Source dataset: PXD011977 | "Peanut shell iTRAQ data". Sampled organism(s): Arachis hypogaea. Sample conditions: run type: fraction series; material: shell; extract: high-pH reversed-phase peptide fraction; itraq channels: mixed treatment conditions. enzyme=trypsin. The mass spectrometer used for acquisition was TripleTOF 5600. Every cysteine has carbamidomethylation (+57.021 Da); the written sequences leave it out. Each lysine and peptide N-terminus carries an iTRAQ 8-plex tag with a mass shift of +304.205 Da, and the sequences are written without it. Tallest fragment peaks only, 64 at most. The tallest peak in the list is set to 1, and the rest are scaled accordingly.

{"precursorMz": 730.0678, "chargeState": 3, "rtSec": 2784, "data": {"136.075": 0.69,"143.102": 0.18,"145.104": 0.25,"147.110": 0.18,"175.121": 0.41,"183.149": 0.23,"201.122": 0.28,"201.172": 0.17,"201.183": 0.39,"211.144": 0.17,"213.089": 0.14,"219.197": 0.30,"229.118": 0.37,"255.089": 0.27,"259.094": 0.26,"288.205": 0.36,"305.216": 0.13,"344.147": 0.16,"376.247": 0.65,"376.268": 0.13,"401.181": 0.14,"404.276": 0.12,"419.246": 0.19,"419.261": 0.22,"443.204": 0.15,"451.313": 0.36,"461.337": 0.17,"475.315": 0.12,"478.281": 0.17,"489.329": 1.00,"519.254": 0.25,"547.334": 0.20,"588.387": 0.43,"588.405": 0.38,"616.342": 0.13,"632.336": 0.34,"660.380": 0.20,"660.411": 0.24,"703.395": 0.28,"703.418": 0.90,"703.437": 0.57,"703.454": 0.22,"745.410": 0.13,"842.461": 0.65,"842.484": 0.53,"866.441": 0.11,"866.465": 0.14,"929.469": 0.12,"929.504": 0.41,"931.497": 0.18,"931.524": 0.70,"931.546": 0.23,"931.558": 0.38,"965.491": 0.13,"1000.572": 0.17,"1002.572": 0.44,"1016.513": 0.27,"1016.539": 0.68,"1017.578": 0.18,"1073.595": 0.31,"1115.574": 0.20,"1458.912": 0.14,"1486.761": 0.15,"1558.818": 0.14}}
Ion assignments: 175.121: y1; 519.254: y4; 632.336: y5; 745.410: y6; 842.484: y7; 929.504: y8; 1016.539: y9; 376.247: b1; 489.329: b2; 588.405: b3; 703.437: b4; 931.546: b6; 1002.572: b7; 1073.595: b8; 401.181: y3-NH3; 461.337: a2; 344.147: int DLD; 305.216: tag ion
Shortlist: {"ALVDLDAAVSSPLLTNER": "99%"}
Monoisotopic mass: 2187.2054 Da; Mass error: -10.9 ppm; Intensity explained: 37%; Neutral mass: 2187.182 Da; Order not fixed by the main ion series: L5-D6, T15-E17